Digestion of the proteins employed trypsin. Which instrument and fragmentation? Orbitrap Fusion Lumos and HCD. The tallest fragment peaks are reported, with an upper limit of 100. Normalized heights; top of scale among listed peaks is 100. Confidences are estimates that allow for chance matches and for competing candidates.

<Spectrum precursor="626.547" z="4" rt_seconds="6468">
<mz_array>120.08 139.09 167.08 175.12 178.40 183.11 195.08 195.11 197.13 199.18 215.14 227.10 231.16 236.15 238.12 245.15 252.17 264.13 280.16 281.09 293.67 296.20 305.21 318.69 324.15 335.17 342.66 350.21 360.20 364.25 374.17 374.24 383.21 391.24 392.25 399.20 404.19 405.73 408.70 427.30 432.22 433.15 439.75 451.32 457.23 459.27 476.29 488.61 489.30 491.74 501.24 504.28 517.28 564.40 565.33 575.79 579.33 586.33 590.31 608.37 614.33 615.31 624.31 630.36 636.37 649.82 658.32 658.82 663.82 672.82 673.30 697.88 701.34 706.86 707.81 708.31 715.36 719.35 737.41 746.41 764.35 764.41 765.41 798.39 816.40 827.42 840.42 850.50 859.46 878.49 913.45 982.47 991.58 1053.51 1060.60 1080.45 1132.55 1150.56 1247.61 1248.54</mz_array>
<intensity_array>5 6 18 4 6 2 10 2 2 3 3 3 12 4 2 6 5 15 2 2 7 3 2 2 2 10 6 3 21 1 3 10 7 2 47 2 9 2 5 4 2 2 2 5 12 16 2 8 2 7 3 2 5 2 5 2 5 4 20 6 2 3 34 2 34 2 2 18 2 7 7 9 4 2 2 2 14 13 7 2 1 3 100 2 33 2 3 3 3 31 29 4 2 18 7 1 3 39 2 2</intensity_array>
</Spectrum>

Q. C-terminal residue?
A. Arginine [R].

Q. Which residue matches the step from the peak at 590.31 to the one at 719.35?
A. Between the peaks lies a gap of 129.04, matching glutamate (E), for which the residue mass is 129.04.

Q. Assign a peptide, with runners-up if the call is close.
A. (+304.21)-SPFEIIS(+79.97)PPAS(+79.97)PPEMVGQR (secure)

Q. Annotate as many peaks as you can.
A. 120.08 is F immonium, 175.12 is y1, 195.11 is internal PP, 227.10 is internal PE, 281.09 is internal IS(+79.97), 305.21 is whole tag, 324.15 is internal PPE, 360.20 is y3, 364.25 is a1, 374.17 is internal PFE, 392.25 is b1, 408.70 is y7++, 433.15 is internal S(+79.97)PPA, 457.23 is y8++, 459.27 is y4, 489.30 is b2, 491.74 is y9-H3PO4++, 575.79 is y11-H3PO4++, 590.31 is y5, 608.37 is a3, 624.31 is y12-H3PO4++, 636.37 is b3, 673.30 is y12++, 701.34 is y6-H2O, 707.81 is y13-H3PO4++, 708.31 is y13-H3PO4++ isotope, 719.35 is y6, 737.41 is a4, 764.35 is y14-H3PO4++, 765.41 is b4, 798.39 is y7-H2O, 816.40 is y7, 850.50 is a5, 878.49 is b5, 913.45 is y8, 982.47 is y9-H3PO4, 991.58 is b6, 1053.51 is y10-H3PO4, 1060.60 is b7-H3PO4, 1080.45 is y9, 1150.56 is y11-H3PO4, 1247.61 is y12-H3PO4, 1248.54 is y11